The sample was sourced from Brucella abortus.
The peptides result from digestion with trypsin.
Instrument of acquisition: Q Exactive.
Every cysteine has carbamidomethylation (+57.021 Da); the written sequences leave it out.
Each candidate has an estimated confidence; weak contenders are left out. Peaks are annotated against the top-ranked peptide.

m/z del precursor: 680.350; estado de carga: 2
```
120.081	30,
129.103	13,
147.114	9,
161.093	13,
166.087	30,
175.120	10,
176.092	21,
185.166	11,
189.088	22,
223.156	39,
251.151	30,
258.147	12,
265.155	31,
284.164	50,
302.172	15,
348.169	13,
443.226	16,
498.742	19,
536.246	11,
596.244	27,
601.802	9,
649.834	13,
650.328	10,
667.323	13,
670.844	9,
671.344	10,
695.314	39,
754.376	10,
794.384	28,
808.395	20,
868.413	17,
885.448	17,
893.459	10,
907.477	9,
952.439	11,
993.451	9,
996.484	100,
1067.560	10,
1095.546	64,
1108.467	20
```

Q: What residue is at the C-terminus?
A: It is phenylalanine (F).

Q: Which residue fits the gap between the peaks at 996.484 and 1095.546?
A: The interval measures 99.062 and matches valine (V), residue mass 99.068.

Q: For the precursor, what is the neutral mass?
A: Using (m/z − 1.00728) × 2, the mass is 1358.685 Da.

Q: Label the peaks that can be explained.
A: y1 166.087, y2 265.155, b2 189.088, b3 302.172, b7 754.376, b8 868.413, b9 996.484, b9++ 498.742, b10 1095.546, b3-H2O 284.164, a2 161.093, precursor-H2O++ 671.344, immonium F 120.081

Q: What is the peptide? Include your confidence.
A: STIVSEHNQVVF (99%)

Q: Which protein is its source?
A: Large ribosomal subunit protein uL23 (rplW, Q57CR0), residues 19 to 30.

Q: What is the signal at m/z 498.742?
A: The annotation at m/z 498.742 is b9++, which stands for the first 9 residues (STIVSEHNQ), charge 2+.

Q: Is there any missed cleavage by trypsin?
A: There are none.